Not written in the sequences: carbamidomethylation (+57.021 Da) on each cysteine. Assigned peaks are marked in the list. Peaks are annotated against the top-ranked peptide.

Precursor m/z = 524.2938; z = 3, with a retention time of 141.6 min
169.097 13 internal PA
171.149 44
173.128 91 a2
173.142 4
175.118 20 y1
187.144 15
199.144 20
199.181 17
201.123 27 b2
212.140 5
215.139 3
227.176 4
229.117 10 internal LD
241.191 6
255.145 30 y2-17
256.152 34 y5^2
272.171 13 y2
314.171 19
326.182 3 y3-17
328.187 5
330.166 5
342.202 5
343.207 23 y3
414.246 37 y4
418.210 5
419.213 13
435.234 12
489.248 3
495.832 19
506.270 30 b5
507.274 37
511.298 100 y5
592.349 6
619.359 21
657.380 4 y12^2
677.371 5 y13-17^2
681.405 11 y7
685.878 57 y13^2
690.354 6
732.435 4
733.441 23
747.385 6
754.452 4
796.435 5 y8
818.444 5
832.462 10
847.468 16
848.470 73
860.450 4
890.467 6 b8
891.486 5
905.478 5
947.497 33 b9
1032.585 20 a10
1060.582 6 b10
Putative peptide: SLGTFRLDGIPAAPR
Probability: 99%
PTMs: none
Formula: C70H115N21O20
Calculated monoisotopic mass: 1569.8627 Da
Explained intensity: 57%
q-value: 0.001
Residues whose order the peaks leave open: S1-L2, T4-F5, R6-L7
Looks chimeric with: VVDLLAPYR, 2+, precursor 523.31. Ions: b2 199.14, b3 314.17, y3 435.23, y5 619.36, y6 732.44, y7 847.47

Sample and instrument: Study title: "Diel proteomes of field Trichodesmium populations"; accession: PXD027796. Field populations of the nitrogen-fixing cyanobacterium Trichodesmium were sampled over a diel cycle in the subtropical Atlantic to follow day-night oscillations of the proteome. Colonies were collected in biological triplicate at several time points, and the study asks how photosynthesis and nitrogen fixation can occur together during the day. Protease: trypsin. The instrument used was Q Exactive HF.